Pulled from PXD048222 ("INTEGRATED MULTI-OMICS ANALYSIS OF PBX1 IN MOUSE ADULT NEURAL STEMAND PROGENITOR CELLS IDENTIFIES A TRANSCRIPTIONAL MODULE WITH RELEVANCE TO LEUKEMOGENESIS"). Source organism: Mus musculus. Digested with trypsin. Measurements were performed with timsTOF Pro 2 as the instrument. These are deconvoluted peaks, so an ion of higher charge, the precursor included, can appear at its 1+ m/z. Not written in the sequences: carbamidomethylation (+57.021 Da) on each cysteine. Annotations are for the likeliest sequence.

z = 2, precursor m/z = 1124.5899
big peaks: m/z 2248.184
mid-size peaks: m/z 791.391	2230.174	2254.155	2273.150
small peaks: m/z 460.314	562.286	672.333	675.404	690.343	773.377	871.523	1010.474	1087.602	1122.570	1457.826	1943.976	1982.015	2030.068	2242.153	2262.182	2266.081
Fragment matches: 562.29 (b5); 672.33 (b6-H2O); 690.34 (b6); 773.38 (b7-H2O); 791.39 (b7); 1087.60 (y11); 2030.07 (y20)
Assignment: AFELTQTPSSVEAAVGGTVTIK(ac)
P(correct): 60%
Precursor neutral mass: 2247.165 Da